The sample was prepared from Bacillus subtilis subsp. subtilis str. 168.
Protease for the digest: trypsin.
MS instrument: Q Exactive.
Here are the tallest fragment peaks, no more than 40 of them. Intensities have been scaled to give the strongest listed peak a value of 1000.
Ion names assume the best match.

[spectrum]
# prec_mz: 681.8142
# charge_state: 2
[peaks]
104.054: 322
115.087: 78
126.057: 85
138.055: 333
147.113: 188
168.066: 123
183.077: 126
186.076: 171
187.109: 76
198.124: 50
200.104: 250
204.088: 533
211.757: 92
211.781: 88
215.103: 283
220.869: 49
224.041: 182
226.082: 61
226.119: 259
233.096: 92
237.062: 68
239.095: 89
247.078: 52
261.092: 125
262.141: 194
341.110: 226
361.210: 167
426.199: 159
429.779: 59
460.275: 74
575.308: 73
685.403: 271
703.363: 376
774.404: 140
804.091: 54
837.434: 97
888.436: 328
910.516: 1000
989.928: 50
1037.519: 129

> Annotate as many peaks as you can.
[(104.054, "immonium M"), (147.113, "y_1"), (187.109, "a_2"), (200.104, "internal AGA"), (215.103, "b_2"), (262.141, "y_2"), (361.210, "y_3"), (460.275, "y_4"), (575.308, "y_5"), (703.363, "y_7"), (774.404, "y_8"), (888.436, "y_9")]

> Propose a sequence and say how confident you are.
  VDMENAGADVVDK (confidence 0.99)